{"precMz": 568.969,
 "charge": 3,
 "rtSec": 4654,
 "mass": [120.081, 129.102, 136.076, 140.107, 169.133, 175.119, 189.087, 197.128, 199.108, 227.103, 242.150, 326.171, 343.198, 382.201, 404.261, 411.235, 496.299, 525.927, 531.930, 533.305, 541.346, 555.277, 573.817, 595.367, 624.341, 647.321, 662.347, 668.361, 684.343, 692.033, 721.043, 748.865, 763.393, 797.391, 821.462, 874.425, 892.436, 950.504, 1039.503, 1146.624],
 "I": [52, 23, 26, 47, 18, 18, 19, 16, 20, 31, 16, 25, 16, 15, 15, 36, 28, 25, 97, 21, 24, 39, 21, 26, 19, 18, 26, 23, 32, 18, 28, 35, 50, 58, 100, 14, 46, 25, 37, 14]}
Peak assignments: 175.119: y1 +R, 496.299: y4 +AIH, 595.367: y5 +V, 821.462: y7 +PE, 411.235: y7²⁺, 950.504: y8 +E, 1146.624: y10 +PV, 573.817: y10²⁺, 624.341: y11²⁺ +T, 189.087: a2, 326.171: int. PVE, 343.198: int. TGK(+56.03)
Putative IDs:
- DTGK(+56.03)TPVEPEVAIHR - very likely
Mods: propionylation on K4; Chemical formula: C74H121N21O25; Calculated monoisotopic mass: 1703.8842 Da; Backbone bonds with an ion: 7 of 14; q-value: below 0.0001; Protein: Small ribosomal subunit protein uS10 (RPS20, P60866); Position in protein: 5-19; Organism: Homo sapiens; Stretches of unproven order: D1-K4, P6-V7, P9-E10, A12-H14

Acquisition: The study covers Escherichia coli and Homo sapiens. Proteins were digested with trypsin. The instrument in this experiment was Orbitrap Eclipse; ions were fragmented by HCD.